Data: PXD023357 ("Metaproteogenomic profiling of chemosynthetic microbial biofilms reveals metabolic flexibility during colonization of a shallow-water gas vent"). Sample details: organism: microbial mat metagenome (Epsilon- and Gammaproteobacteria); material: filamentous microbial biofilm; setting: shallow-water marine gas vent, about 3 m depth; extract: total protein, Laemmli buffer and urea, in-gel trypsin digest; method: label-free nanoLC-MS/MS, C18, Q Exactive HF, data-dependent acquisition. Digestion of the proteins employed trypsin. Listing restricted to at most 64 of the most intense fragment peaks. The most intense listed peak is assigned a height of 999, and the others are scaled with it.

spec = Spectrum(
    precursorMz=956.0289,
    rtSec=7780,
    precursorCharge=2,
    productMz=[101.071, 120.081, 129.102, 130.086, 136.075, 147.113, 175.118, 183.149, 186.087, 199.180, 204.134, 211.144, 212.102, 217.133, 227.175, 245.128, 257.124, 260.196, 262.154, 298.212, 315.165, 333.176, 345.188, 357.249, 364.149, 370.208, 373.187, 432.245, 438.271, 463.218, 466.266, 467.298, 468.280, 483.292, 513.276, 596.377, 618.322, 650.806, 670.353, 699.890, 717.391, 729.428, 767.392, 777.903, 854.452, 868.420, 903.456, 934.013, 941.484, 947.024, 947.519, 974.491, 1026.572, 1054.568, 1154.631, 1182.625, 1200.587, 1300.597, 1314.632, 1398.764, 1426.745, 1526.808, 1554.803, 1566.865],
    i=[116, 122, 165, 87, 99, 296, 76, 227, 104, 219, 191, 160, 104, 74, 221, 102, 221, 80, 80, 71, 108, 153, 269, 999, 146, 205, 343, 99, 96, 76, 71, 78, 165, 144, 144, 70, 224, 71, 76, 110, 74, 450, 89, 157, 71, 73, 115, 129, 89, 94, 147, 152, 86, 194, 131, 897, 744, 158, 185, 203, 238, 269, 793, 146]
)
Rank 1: TSRPAPPFSIQPFQPIK
Confidence: 99%
Elemental formula: C90H139N23O23
Calculated monoisotopic mass: 1910.0414 Da
Matched intensity: 62%
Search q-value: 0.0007
Measured neutral mass: 1910.043 Da
Order taken from the database: T1-R3, P4-A5, P6-F8, P12-F13
Labelled peaks:
- imm(Q), 101.07
- imm(F), 120.08
- y1-H2O, 129.10
- y1-NH3, 130.09
- y1, 147.11
- int. PI-CO, 183.15
- int. PI, 211.14
- int. PF-CO, 217.13
- int. PF, 245.13
- y2, 260.20
- b3, 345.19
- y3, 357.25
- int. QPF, 373.19
- y4-H2O, 467.30
- y4-NH3, 468.28
- b5, 513.28
- int. PPFSIQ, 670.35
- y12²⁺, 699.89
- y6, 729.43
- b14²⁺, 777.90
- b8, 854.45
- b9, 941.48
- prec-H2O²⁺, 947.02
- prec-NH3²⁺, 947.52
- a10, 1026.57
- b10, 1054.57
- a11, 1154.63
- b11, 1182.63
- y12, 1398.76
- b13, 1426.75
- a14, 1526.81
- b14, 1554.80
- y14, 1566.87